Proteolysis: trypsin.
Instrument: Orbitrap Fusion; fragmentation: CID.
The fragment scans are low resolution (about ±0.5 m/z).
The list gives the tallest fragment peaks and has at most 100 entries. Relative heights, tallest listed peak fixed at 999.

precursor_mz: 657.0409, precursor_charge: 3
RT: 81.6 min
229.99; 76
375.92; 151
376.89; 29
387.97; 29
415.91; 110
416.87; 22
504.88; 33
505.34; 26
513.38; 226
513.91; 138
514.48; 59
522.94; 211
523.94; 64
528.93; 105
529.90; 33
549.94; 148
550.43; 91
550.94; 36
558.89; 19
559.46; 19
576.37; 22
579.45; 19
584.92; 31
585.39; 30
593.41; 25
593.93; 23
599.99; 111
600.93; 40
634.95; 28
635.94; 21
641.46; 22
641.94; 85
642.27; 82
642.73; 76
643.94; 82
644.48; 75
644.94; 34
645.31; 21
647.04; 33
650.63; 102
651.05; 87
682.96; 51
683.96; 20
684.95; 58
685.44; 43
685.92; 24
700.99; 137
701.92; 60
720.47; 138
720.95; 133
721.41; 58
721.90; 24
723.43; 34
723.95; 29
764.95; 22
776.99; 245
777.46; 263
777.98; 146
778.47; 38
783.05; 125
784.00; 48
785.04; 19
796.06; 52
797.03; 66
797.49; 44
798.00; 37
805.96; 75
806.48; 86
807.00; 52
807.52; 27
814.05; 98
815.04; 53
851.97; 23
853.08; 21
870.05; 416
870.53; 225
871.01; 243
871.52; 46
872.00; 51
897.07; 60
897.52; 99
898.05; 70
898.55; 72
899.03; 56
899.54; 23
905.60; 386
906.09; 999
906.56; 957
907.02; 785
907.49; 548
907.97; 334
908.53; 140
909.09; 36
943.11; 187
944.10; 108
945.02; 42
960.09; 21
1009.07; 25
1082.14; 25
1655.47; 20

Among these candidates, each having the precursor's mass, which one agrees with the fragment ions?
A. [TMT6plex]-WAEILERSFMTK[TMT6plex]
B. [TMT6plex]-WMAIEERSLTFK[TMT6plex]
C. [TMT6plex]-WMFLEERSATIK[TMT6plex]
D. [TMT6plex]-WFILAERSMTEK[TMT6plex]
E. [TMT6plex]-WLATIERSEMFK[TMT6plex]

[TMT6plex]-WLATIERSEMFK[TMT6plex], choice E. b and y ions matched in the spectrum: 4 for A, 6 for B, 5 for C, 6 for D and 19 for E.

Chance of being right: 99%
Fragment matches: 375.92 y1; 376.89 y1 isotope; 387.97 a1; 415.91 b1; 416.87 b1 isotope; 513.38 y6++; 522.94 y2; 523.94 y2 isotope; 528.93 b2; 529.90 b2 isotope; 549.94 b7++; 593.41 b8++; 599.99 b3; 600.93 b3 isotope; 651.05 p-H2O+++; 684.95 y9++; 700.99 b4; 701.92 b4 isotope; 720.47 y10++; 777.46 y11++; 783.05 y4; 784.00 y4 isotope; 796.06 b5-H2O; 814.05 b5; 815.04 b5 isotope; 870.05 y5; 943.11 b6; 944.10 b6 isotope